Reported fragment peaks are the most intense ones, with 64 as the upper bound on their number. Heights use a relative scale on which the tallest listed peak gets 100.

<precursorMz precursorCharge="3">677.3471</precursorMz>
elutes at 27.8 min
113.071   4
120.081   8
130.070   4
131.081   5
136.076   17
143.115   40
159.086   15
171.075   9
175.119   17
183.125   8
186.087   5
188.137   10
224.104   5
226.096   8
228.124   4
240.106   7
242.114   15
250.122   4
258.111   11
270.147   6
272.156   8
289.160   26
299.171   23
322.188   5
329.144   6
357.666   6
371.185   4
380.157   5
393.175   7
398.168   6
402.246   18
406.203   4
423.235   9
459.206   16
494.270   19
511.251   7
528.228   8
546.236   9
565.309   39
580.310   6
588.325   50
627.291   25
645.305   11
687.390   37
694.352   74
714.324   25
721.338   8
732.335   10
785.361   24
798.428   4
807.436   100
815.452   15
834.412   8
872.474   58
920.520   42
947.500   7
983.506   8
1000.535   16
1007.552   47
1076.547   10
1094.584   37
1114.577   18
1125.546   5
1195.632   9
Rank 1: [Carbamidomethyl]-IQC[Carbamidomethyl]SVSALNQGQVWIGGR
Certainty: 0.70
Precursor neutral mass: 2029.019 Da
Assigned peaks:
mz,ion
143.115,a(1)
175.119,y(1)
186.087,QG internal
289.160,y(3)
299.171,b(2)
402.246,y(4)
459.206,b(3)
528.228,b(4)-H2O
546.236,b(4)
588.325,y(5)
627.291,b(5)-H2O
645.305,b(5)
687.390,y(6)
714.324,b(6)-H2O
732.335,b(6)
785.361,b(7)-H2O
798.428,y(7)-NH3
815.452,y(7)
872.474,y(8)
983.506,y(9)-NH3
1000.535,y(9)
1114.577,y(10)

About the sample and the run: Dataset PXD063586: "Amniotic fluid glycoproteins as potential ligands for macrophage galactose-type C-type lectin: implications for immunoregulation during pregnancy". The analysed material came from Homo sapiens. The peptides result from digestion with trypsin. The instrument in this experiment was Orbitrap Exploris 480.